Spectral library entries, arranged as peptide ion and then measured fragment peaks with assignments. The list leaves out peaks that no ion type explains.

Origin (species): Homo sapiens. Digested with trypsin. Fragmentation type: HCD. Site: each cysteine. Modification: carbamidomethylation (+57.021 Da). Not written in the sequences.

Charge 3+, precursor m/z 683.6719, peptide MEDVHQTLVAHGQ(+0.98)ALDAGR
110.072	48	H immonium
175.120	8	y(1)
185.166	9	internal LV-CO
213.161	8	internal LV
233.096	12	a(2)
261.092	13	b(2)
266.127	9	internal HQ
303.179	50	y(3)
376.120	27	b(3)
463.232	33	y(9)²⁺
498.752	10	y(10)²⁺
531.294	9	y(5)
596.973	8	y(17)³⁺
597.310	11	y(17)³⁺+i
602.328	21	y(6)
612.246	13	b(5)
655.357	14	y(13)²⁺
710.378	14	y(14)-H2O²⁺
710.869	17	y(14)-NH3²⁺
719.378	15	y(14)²⁺
731.369	13	y(7)
740.310	12	b(6)
787.915	32	y(15)²⁺
788.401	100	y(8)
841.361	8	b(7)
873.913	8	b(16)²⁺
894.967	12	y(17)²⁺
925.455	22	y(9)
954.428	13	b(8)
996.489	21	y(10)
1053.512	13	b(9)
1124.545	16	b(10)
1309.698	8	y(13)
Probability: 0.99